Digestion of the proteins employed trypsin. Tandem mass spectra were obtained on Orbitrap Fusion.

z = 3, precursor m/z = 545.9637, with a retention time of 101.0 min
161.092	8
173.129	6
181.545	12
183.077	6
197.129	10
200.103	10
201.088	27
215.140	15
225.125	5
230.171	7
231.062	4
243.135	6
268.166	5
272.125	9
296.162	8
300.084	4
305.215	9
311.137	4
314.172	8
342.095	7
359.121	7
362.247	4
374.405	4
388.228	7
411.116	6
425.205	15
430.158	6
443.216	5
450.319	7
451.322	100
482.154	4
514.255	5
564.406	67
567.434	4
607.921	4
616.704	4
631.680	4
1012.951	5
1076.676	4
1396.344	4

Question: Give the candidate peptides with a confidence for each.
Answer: ELAEAQDDSILK[+304.2071]
How sure: 0.99

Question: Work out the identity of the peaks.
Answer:
183.077 → int. AE-H2O
200.103 → int. AQ
201.088 → int. AE
215.140 → a(2)+
225.125 → b(2)-H2O+
231.062 → int. DD
243.135 → b(2)+
272.125 → int. AEA
296.162 → b(3)-H2O+
305.215 → tag ion
314.172 → b(3)+
359.121 → int. QDD
425.205 → b(4)-H2O+
430.158 → int. AQDD
443.216 → b(4)+
451.322 → y(1)+
514.255 → b(5)+
564.406 → y(2)+

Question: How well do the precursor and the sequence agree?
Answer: m/z calculated: 545.9635. Resulting error: +0.3 ppm.

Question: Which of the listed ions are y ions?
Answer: y1 and y2.